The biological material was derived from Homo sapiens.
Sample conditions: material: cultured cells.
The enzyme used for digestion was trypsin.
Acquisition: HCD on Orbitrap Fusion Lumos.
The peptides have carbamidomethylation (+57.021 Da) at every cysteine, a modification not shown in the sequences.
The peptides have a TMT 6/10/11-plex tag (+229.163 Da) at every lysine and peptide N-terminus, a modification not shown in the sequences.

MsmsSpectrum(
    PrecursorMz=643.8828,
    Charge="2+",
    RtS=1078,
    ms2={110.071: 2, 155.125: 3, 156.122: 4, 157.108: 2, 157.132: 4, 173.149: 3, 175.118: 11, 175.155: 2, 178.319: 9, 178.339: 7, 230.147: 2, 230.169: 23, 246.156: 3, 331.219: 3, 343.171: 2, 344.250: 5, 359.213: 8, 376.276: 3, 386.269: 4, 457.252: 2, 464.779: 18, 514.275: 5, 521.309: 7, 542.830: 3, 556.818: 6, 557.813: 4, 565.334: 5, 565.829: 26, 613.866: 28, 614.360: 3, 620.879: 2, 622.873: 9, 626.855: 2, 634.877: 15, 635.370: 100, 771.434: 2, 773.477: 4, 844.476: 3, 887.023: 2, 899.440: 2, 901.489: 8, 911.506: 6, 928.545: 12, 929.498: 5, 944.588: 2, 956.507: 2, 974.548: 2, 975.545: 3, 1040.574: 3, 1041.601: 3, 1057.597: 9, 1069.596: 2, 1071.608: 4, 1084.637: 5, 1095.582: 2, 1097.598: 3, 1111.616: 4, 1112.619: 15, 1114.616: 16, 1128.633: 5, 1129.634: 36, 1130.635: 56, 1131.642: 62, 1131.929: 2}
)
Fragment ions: 635.370 = p-NH3++, 230.169 = cleaved tag, 464.779 = y7++, 634.877 = p-H2O++, 928.545 = y7, 175.118 = y1, 359.213 = b1, 521.309 = b6++, 556.818 = b7++, 514.275 = y5, 773.477 = b3, 1041.601 = b6, 246.156 = y2, 331.219 = a1, 343.171 = y3-NH3, 457.252 = y4, 157.108 = y1-H2O
Rank 1: EGKGPNAR, 90%
Modifications: only the fixed ones; Share of listed intensity explained: 36%; Precursor neutral mass: 1285.751 Da; Residues the ladder does not order: G2-K3, P5-N6